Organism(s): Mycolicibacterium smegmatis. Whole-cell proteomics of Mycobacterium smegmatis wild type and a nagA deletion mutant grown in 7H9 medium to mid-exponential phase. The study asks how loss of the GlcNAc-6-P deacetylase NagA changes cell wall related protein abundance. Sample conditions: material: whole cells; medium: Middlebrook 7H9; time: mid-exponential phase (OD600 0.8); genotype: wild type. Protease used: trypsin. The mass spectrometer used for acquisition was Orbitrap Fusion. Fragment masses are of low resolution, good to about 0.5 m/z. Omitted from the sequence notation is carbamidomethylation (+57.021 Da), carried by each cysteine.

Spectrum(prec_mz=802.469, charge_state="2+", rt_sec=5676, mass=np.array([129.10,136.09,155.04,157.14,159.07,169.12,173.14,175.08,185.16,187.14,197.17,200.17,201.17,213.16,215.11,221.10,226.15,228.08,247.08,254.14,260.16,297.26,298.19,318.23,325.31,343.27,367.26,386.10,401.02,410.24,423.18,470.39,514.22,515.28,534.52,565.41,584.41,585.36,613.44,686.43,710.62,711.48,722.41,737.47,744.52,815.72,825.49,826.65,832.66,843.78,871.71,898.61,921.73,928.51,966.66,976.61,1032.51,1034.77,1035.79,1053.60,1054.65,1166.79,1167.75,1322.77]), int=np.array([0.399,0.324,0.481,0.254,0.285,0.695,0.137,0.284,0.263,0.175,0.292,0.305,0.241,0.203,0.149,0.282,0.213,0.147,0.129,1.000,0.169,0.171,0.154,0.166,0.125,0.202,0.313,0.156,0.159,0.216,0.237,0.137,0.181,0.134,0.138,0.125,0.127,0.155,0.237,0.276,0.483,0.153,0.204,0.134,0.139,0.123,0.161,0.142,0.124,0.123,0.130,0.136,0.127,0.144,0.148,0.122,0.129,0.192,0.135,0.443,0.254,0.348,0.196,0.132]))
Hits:
  ALPGVISTETLVYLK [near certain]
Elemental formula: C75H126N16O22; Calculated mass: 1602.9233 Da; Matched intensity: 34%; Cleavages seen: 7 of 14; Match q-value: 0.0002
Explained peaks: 129.10 [y1-H2O], 136.09 [immonium Y], 157.14 [a2], 185.16 [b2], 254.14 [a3], 260.16 [y2], 410.24 [a5], 423.18 [y3], 710.62 [y13^2], 966.66 [y8], 1053.60 [y9], 1054.65 [y9 iso1], 1166.79 [y10], 1167.75 [y10 iso1], 1322.77 [y12]